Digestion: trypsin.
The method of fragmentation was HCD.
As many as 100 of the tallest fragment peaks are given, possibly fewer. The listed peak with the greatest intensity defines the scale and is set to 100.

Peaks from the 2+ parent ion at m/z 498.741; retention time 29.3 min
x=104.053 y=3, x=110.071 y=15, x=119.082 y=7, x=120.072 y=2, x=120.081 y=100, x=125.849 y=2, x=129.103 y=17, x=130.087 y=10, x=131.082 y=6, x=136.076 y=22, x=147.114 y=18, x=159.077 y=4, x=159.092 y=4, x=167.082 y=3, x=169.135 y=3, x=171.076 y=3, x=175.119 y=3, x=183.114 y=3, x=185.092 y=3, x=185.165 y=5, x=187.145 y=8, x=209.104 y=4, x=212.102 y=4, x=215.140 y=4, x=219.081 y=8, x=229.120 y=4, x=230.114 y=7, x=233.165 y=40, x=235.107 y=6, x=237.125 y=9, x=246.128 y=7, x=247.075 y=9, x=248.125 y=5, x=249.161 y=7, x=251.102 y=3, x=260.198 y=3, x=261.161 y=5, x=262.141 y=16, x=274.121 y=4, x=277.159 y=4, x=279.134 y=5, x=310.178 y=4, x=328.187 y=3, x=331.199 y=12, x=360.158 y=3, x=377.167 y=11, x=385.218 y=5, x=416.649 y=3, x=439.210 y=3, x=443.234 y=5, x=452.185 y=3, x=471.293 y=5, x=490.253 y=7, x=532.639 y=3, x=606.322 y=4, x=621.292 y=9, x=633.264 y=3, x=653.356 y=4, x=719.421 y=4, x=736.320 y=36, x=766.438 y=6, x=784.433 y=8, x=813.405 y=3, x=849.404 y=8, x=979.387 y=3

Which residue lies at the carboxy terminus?
Lysine (K).

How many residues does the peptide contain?
8 residues long.

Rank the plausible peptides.
FIDMLDDK
Posterior probability: 99%
Next best: -

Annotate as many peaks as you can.
imm(M) at 104.053, imm(F) at 120.081, y1-H2O at 129.103, y1-NH3 at 130.087, y1 at 147.114, int DM-CO at 219.081, int ID at 229.120, a2 at 233.165, int DM at 247.075, b2 at 261.161, y2 at 262.141, int IDM at 360.158, y3 at 377.167, y4 at 490.253, y5 at 621.292, y6 at 736.320, y7 at 849.404

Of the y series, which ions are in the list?
y1, y2, y3, y4, y5, y6 and y7.